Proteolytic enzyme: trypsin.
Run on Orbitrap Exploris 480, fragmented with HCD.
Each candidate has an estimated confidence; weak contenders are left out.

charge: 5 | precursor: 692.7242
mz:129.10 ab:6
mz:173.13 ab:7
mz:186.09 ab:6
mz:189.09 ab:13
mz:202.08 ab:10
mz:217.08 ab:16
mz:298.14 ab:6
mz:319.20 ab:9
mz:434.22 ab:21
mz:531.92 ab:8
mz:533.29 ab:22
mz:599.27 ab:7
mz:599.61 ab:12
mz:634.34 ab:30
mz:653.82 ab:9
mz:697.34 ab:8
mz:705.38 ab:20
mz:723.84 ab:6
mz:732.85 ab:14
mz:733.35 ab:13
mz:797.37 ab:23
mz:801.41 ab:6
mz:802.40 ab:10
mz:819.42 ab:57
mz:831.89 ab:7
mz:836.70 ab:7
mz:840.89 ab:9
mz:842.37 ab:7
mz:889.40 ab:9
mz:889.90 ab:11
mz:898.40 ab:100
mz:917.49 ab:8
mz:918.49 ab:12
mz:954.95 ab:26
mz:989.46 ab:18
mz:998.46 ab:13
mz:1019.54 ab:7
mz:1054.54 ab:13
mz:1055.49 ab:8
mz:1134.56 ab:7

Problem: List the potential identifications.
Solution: DTVANRLFHHDSAESDLSNSEDTVNATVDATK (99%)

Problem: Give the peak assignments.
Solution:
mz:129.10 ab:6 y1-H2O
mz:173.13 ab:7 n/a
mz:186.09 ab:6 internal-AN
mz:189.09 ab:13 a2
mz:202.08 ab:10 internal-SN
mz:217.08 ab:16 b2
mz:298.14 ab:6 b3-H2O
mz:319.20 ab:9 y3
mz:434.22 ab:21 y4
mz:531.92 ab:8 b14 3+
mz:533.29 ab:22 y5
mz:599.27 ab:7 b16 3+
mz:599.61 ab:12 b16 3+ isotope
mz:634.34 ab:30 y6
mz:653.82 ab:9 b11 2+
mz:697.34 ab:8 b12 2+
mz:705.38 ab:20 y7
mz:723.84 ab:6 b13-H2O 2+
mz:732.85 ab:14 b13 2+
mz:733.35 ab:13 n/a
mz:797.37 ab:23 b14 2+
mz:801.41 ab:6 y8-H2O
mz:802.40 ab:10 y8-NH3
mz:819.42 ab:57 y8
mz:831.89 ab:7 b15-H2O 2+
mz:836.70 ab:7 n/a
mz:840.89 ab:9 b15 2+
mz:842.37 ab:7 n/a
mz:889.40 ab:9 b16-H2O 2+
mz:889.90 ab:11 b16-H2O 2+ isotope
mz:898.40 ab:100 b16 2+
mz:917.49 ab:8 b8
mz:918.49 ab:12 y9
mz:954.95 ab:26 b17 2+
mz:989.46 ab:18 b18-H2O 2+
mz:998.46 ab:13 b18 2+
mz:1019.54 ab:7 y10
mz:1054.54 ab:13 b9
mz:1055.49 ab:8 n/a
mz:1134.56 ab:7 y11

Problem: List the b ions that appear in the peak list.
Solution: b2, b8, b9, b11, b12, b13, b14, b15, b16, b17 and b18.

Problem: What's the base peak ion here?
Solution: mz=898.40; ion=b16 2+; description=the first 16 residues (DTVANRLFHHDSAESD), charge 2+

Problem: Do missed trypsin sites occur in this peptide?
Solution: The sequence shows 1: after R6.